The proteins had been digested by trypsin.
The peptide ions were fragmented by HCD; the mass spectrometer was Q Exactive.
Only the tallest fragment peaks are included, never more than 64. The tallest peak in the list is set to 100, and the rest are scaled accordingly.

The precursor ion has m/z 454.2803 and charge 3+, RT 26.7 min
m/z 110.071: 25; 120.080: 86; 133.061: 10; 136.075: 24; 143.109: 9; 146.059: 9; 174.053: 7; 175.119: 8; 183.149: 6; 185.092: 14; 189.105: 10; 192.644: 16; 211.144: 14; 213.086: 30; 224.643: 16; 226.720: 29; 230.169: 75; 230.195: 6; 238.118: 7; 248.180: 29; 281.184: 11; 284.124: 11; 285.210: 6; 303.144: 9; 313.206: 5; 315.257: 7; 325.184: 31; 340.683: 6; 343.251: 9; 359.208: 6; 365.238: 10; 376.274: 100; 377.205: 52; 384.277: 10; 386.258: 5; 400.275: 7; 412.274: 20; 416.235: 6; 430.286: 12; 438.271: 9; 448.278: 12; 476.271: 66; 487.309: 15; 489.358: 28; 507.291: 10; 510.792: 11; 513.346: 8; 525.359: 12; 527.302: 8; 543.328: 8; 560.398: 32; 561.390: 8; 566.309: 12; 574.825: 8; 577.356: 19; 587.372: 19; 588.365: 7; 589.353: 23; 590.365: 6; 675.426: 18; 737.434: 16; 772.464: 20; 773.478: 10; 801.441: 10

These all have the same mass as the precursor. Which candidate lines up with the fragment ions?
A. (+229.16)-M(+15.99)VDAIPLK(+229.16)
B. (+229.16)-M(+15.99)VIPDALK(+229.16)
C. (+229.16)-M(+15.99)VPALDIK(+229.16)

B, i.e. (+229.16)-M(+15.99)VIPDALK(+229.16). Matches among the b and y ions: 4 for A, 9 for B and 4 for C.

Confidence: 0.99
Peak annotations: 376.274 -> y1, 230.169 -> intact tag, 476.271 -> b2, 377.205 -> b1, 560.398 -> y3, 489.358 -> y2, 589.353 -> b3, 772.464 -> y5, 412.274 -> b2-64, 675.426 -> y4, 737.434 -> b5-64, 525.359 -> b3-64, 448.278 -> prec-18^3+, 284.124 -> int PDA, 801.441 -> b5, 773.478 -> y5 M+1, 590.365 -> b3 M+1